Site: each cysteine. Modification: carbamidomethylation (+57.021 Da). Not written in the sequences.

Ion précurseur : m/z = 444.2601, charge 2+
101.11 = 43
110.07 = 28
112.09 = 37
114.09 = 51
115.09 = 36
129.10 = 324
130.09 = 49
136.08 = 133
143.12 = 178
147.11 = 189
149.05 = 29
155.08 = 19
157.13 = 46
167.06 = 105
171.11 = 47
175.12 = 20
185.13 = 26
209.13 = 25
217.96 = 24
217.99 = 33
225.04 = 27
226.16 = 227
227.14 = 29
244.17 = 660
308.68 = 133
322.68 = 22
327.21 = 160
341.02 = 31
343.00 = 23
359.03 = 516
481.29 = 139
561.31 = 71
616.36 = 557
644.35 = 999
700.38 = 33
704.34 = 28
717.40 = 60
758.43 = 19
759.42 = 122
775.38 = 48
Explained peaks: imm K = 101.11 | imm R-17 = 112.09 | y1-18 = 129.10 | y1-17 = 130.09 | imm Y = 136.08 | a2 = 143.12 | y1 = 147.11 | int PG = 155.08 | b2 = 171.11 | y2-18 = 226.16 | y2-17 = 227.14 | y2 = 244.17 | b6(2+) = 322.68 | b3 = 327.21 | b5 = 481.29 | y5 = 561.31 | a6 = 616.36 | b6 = 644.35 | y6-17 = 700.38 | y6 = 717.40
Suggested sequence: AVRPGYPK
Posterior probability: 0.99
Lower-ranked matches: n/a
Formula: C41H66N12O10
Monoisotopic mass: 886.5025 Da
Precursor mass error: +3.6 ppm
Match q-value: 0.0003
From protein: Vitronectin (VTN, P04004)
Organism: Homo sapiens
Measured neutral mass: 886.506 Da
Order not fixed by the main ion series: A1-V2, P4-G5

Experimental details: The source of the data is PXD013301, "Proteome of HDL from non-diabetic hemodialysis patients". Sample origin: Homo sapiens. Conditions of this sample: material: HDL from plasma; clinical group: healthy control (potential kidney donor). Enzyme used for proteolysis: trypsin. Instrument = Q Exactive.